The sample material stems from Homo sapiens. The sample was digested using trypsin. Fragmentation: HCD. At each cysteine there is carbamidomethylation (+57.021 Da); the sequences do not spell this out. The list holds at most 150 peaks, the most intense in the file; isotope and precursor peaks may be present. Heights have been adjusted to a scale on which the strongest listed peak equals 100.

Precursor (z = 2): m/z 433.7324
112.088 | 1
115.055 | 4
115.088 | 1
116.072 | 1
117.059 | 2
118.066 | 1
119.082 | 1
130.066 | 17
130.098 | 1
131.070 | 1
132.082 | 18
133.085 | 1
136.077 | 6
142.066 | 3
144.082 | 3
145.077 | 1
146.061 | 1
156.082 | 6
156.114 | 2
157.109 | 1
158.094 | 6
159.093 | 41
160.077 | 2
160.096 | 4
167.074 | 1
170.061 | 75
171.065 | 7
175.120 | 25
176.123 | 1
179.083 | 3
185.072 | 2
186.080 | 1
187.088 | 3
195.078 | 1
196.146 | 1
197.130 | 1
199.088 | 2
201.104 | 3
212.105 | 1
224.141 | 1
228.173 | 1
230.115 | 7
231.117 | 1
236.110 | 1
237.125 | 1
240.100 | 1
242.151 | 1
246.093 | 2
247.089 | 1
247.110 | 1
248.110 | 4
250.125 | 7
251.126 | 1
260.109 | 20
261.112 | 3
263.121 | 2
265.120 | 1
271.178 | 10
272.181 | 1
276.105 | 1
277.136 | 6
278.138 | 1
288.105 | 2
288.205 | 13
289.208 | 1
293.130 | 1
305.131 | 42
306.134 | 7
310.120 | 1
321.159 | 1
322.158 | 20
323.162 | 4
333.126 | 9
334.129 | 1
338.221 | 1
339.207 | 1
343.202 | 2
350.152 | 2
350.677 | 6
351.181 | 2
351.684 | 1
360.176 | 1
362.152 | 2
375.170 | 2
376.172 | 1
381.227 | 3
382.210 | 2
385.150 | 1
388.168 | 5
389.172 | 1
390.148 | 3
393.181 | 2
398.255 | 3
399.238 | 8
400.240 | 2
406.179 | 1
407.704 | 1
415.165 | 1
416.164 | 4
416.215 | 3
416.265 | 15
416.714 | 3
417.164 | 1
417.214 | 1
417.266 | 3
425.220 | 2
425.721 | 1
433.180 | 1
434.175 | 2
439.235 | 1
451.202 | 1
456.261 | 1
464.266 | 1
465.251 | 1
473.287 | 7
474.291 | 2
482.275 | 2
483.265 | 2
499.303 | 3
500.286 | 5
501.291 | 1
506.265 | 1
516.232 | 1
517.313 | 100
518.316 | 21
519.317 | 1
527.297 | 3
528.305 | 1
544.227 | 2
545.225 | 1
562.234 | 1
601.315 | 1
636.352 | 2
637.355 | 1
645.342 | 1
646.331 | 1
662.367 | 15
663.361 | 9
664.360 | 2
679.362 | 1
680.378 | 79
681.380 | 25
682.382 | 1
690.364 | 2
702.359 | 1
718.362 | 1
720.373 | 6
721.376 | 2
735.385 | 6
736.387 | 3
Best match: WYTQLR - near certain, 99%
Modified residues: none; Chemical formula: C41H59N11O10; Mass error: +6.5 ppm; Bonds covered: 5 of 5; Protein match: Chloride channel CLIC-like protein 1 (CLCC1, Q96S66); Residues: 209-214; Species: Homo sapiens
Assignments:
m/z 112.088: R-NH3 immonium
m/z 136.077: Y immonium
m/z 157.109: y(1)-H2O
m/z 158.094: y(1)-NH3
m/z 159.093: W immonium
m/z 160.096: W immonium M+1
m/z 175.120: y(1)
m/z 176.123: y(1) M+1
m/z 212.105: internal TQ-H2O
m/z 230.115: internal TQ
m/z 231.117: internal TQ M+1
m/z 237.125: internal YT-CO
m/z 242.151: internal QL
m/z 247.110: internal YT-H2O
m/z 265.120: internal YT
m/z 271.178: y(2)-NH3
m/z 272.181: y(2)-NH3 M+1
m/z 288.205: y(2)
m/z 289.208: y(2) M+1
m/z 322.158: a(2)
m/z 323.162: a(2) M+1
m/z 343.202: internal TQL
m/z 350.152: b(2)
m/z 375.170: internal YTQ-H2O
m/z 376.172: internal YTQ-H2O M+1
m/z 393.181: internal YTQ
m/z 398.255: y(3)-H2O
m/z 399.238: y(3)-NH3
m/z 400.240: y(3)-NH3 M+1
m/z 416.265: y(3)
m/z 425.220: precursor-NH3^2
m/z 425.721: precursor-NH3^2 M+1
m/z 451.202: b(3)
m/z 499.303: y(4)-H2O
m/z 500.286: y(4)-NH3
m/z 501.291: y(4)-NH3 M+1
m/z 506.265: internal YTQL
m/z 517.313: y(4)
m/z 518.316: y(4) M+1
m/z 519.317: y(4) M+2
m/z 562.234: b(4)-NH3
m/z 662.367: y(5)-H2O
m/z 680.378: y(5)
m/z 681.380: y(5) M+1
m/z 682.382: y(5) M+2